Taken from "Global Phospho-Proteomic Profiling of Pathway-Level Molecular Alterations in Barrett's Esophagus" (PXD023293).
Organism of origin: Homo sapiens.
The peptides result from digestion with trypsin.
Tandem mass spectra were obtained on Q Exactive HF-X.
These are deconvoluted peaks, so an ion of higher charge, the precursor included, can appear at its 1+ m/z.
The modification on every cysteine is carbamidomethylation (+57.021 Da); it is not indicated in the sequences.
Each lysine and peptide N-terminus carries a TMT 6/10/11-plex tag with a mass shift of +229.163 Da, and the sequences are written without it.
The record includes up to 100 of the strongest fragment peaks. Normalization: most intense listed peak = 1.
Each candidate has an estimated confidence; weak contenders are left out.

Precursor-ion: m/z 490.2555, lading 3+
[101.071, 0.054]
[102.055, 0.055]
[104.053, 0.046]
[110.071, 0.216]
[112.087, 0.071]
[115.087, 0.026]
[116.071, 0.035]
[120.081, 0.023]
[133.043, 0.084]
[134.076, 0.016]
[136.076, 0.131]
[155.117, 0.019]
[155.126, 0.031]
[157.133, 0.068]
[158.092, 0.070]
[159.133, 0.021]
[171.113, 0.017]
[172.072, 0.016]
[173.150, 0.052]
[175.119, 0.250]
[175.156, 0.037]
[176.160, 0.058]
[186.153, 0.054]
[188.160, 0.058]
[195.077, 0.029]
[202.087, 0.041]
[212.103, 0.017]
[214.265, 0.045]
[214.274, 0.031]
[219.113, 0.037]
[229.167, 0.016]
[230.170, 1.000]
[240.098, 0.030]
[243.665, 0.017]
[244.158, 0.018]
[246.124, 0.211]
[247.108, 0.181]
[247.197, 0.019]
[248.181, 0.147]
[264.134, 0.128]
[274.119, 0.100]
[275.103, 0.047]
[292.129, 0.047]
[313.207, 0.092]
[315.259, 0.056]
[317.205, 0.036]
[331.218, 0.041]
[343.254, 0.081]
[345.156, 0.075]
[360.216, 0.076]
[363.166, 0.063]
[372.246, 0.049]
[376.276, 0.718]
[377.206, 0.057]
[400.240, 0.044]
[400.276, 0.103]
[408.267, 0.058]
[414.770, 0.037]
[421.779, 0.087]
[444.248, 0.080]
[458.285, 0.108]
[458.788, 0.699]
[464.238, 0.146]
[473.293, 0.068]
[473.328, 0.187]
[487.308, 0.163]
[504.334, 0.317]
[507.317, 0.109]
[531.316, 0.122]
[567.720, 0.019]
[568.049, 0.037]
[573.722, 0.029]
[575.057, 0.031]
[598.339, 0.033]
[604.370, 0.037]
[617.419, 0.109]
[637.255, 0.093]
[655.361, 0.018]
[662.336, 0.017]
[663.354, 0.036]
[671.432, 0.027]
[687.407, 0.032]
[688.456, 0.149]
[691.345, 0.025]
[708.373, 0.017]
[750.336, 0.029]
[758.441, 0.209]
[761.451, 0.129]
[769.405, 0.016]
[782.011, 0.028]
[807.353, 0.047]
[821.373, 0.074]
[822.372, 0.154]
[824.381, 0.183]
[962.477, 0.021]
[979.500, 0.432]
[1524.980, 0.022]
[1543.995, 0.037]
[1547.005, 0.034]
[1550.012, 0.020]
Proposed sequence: M(+15.99)SPTGNEMK
Est. probability: 90%
Close rivals: nothing close
Mods: oxidation on M1 | Formula: C55[13C]8H107N13[15N]2O20S2 | Precursor mass error: -1.4 ppm | Intensity explained: 24% | Cleavages seen: 5 of 8 | Taxon: Homo sapiens
Matched peaks:
376.276: y1+
507.317: y2+
377.206: b1+
464.238: b2+
662.336: b4+
400.240: b2-CH4SO+
598.339: b4-CH4SO+
655.361: b5-CH4SO+
769.405: b6-CH4SO+
102.055: imm E
104.053: imm M
230.170: intact tag